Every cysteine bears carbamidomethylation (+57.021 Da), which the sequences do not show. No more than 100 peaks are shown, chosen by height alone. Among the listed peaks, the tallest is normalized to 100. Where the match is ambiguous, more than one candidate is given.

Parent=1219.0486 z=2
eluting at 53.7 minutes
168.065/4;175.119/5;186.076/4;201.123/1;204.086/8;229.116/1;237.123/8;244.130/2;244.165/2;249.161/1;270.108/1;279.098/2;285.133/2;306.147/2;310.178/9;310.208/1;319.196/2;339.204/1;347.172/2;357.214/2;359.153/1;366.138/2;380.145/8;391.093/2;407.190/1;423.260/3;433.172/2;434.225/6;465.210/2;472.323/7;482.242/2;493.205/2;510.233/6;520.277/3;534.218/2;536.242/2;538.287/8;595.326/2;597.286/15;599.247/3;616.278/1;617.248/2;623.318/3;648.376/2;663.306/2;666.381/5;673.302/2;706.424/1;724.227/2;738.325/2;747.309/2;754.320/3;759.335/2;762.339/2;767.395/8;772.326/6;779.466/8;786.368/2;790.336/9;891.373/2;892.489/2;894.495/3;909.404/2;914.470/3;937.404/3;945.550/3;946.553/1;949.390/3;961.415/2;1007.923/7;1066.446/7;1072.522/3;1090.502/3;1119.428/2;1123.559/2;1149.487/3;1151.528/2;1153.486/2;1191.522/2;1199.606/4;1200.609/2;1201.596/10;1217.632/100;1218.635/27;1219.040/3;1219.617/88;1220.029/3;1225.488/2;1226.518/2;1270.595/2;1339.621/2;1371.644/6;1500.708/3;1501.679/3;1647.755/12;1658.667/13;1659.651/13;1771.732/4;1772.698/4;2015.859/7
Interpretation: TYDATTHFETTCDDIKDIYK
Reliability: almost certain, 99%
Mods: only the fixed ones
Elemental formula: C106H157N25O39S
Precursor error: +1.4 ppm
Matched intensity: 22%
Cleavages seen: 11 of 19
Precursor neutral mass: 2436.083 Da
Residues whose order the peaks leave open: T1-D3, A4-H7, T11-D13, Y19-K20
Assigned peaks: 237.12: a2, 310.18: y2, 357.21: int. DIK, 380.15: b3, 391.09: int. CDD, 423.26: y3, 433.17: b4-H2O, 520.28: y4-H2O, 534.22: b5-H2O, 538.29: y4, 648.38: y5-H2O, 666.38: y5, 762.34: a7, 772.33: b7-H2O, 779.47: y6, 790.34: b7, 894.50: y7, 909.40: a8, 937.40: b8, 1007.92: b17++, 1066.45: b9, 1149.49: b10-H2O, 1219.04: precursor++, 1270.60: y10, 1371.64: y11, 1647.76: y13

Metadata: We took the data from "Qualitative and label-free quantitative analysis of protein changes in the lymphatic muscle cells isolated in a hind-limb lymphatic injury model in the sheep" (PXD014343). The sample was taken from Ovis aries. Cleaved with trypsin. Data were collected on Q Exactive.